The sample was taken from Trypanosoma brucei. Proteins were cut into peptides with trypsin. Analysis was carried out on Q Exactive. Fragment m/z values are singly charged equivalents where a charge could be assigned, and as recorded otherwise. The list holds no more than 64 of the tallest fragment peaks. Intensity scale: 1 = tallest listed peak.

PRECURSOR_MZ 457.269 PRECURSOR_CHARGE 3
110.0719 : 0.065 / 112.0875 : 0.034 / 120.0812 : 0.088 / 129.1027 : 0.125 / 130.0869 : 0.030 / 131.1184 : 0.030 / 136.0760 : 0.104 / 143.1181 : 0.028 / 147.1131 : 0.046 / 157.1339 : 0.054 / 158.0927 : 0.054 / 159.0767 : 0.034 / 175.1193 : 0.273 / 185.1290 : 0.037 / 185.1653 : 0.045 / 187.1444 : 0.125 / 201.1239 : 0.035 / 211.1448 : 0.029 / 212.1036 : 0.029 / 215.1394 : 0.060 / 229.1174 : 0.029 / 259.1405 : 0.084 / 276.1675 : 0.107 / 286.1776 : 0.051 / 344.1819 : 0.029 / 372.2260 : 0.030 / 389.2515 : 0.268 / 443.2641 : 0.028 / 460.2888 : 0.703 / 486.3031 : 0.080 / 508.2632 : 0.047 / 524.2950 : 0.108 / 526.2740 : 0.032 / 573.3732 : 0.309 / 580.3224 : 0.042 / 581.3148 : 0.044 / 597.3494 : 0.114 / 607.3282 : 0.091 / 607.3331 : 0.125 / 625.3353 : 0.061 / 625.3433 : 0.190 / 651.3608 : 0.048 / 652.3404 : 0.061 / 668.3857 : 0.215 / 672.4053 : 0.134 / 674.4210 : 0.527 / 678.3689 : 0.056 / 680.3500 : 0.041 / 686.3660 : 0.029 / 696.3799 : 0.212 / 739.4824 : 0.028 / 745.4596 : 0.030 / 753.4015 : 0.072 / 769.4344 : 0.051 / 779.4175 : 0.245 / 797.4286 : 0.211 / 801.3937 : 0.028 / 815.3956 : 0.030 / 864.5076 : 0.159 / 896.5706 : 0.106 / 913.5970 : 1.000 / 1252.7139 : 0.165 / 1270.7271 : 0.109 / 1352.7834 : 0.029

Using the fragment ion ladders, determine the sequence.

Precursor: m/z 457.269; charge: 3+; neutral mass: 1368.785 Da.

The y series goes from the C-terminus, and its starting value is water plus a proton (19.018):
y1 175.1193: +156.1015 = R
y2 276.1675: +101.0482 = T
y3 389.2515: +113.0840 = L/I
y4 460.2888: +71.0373 = A
y5 573.3732: +113.0844 = L/I
y6 674.4210: +101.0478 = T
y7 745.4596: +71.0386 = A
y? 1270.7271: +525.2675 = residues not identified by this step
Intact peptide (MH+) less the final y ion: 99.07 = V

Stepping through the b ions from the N-terminus, beginning from a proton (1.007):
b? 524.2950: +523.2877 = residues not identified by this step
b? 625.3433: +101.0483 = T
b? 696.3799: +71.0366 = A
b? 797.4286: +101.0487 = T

Across the two ladders, b 524.2950 to the complement of y 1270.7271: 424.22 = residues not identified by this step

From these steps alone: V<gap 424.22>TATLALTR. I and L are not distinguished.

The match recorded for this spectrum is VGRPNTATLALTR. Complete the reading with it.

Gap 424.22 -> GRPN (424.218)
The peptide's calculated mass is 1368.784 Da.

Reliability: 0.99
Peak labels: y1 175.1193 | y2 276.1675 | y3 389.2515 | y4 460.2888 | y5 573.3732 | y6 674.4210 | y7 745.4596 | y12 1270.7271 | b5 524.2950 | b6 625.3433 | b7 696.3799 | b8 797.4286 | y1-NH3 158.0927 | y2-NH3 259.1405 | y3-NH3 372.2260 | y4-NH3 443.2641 | y12-H2O 1252.7139 | b6-H2O 607.3331 | b7-H2O 678.3689 | b8-H2O 779.4175 | a2 129.1027 | a6 597.3494 | a7 668.3857 | a8 769.4344 | int LA-CO 157.1339 | int LA 185.1290 | int TL-CO 187.1444 | int PN 212.1036 | int TL 215.1394 | int ATL 286.1776 | imm R-NH3 112.0875